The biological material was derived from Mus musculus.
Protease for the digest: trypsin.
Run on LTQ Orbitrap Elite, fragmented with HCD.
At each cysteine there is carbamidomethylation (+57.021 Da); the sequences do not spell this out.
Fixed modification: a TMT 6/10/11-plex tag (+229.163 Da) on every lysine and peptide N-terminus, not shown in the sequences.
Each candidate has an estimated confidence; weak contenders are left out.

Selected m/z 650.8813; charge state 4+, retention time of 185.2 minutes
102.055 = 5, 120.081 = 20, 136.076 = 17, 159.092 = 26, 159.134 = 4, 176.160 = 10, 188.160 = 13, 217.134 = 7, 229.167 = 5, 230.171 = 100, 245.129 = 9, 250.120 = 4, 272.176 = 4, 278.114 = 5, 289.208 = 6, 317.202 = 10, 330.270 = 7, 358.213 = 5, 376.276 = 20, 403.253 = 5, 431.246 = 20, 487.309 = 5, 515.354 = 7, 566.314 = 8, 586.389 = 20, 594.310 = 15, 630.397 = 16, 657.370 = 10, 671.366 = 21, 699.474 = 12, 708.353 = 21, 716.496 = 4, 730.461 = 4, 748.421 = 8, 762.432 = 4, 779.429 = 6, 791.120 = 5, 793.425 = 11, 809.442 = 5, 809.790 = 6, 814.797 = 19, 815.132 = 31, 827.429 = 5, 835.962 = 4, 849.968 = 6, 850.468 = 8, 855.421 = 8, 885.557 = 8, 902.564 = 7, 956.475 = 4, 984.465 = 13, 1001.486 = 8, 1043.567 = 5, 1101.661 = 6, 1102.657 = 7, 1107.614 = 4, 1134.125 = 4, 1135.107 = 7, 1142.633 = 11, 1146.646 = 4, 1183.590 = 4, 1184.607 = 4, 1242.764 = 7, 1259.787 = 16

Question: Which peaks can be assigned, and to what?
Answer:
230.171 → tag ion
159.092 → imm. W
671.366 → b7++
708.353 → b4
586.389 → y3-NH3
376.276 → y1
120.081 → imm. F
431.246 → b2
136.076 → imm. Y
1259.787 → y8
630.397 → y8++
594.310 → b3
984.465 → b6
699.474 → y4-NH3
793.425 → b9++
317.202 → b1
245.129 → internal PF
855.421 → b5
566.314 → a3
850.468 → b10++ isotope
748.421 → internal NFEK
885.557 → y5-NH3
217.134 → internal PF-CO
1242.764 → y8-NH3
515.354 → y2-NH3
849.968 → b10++
289.208 → a1
358.213 → internal PFL
102.055 → imm. E
487.309 → internal EK
403.253 → a2
278.114 → internal NY
827.429 → a5
716.496 → y4
250.120 → internal NY-CO
956.475 → a6

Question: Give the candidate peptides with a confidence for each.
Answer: SNYNFEKPFLWLARK
Conf.: high, 99%

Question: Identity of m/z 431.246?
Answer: m/z 431.246 is b2: the first 2 residues (SN), charge 1+.

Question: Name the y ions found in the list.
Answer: y1, y4 and y8.